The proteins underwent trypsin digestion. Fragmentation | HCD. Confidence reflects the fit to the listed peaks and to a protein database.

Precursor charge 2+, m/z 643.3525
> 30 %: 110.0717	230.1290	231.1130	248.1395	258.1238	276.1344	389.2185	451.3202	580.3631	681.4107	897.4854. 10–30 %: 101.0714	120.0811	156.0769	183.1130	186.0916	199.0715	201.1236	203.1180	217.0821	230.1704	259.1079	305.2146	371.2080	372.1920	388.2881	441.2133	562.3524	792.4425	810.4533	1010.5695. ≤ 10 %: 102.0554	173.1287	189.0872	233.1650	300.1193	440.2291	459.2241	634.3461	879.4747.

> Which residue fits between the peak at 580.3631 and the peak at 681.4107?
Difference 101.0476, in line with threonine (T) (residue mass 101.0477).

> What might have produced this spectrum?
QFLSETEK(tmtpro)
Confidence: 99%

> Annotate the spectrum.
y1 451.3202 | y2 580.3631 | y3 681.4107 | y4 810.4533 | y5 897.4854 | y6 1010.5695 | b2 276.1344 | b3 389.2185 | y2-H2O 562.3524 | y4-H2O 792.4425 | y5-H2O 879.4747 | b2-H2O 258.1238 | b2-NH3 259.1079 | b3-H2O 371.2080 | b3-NH3 372.1920 | b4-NH3 459.2241 | a1 101.0714 | a2 248.1395 | prec-H2O++ 634.3461 | internal-LS-CO 173.1287 | internal-LS-H2O 183.1130 | internal-SE-CO 189.0872 | internal-SE-H2O 199.0715 | internal-LS 201.1236 | internal-SE 217.0821 | immonium E 102.0554 | immonium F 120.0811 | whole tag 305.2146

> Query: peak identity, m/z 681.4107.
m/z: 681.4107 | Ion: y3 | Description: the last 3 residues (TEK), charge 1+

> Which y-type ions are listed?
y1, y2, y3, y4, y5 and y6.

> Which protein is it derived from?
Ubiquitin carboxyl-terminal hydrolase isozyme L1 (UCHL1, P09936, Homo sapiens), residues 116 to 123.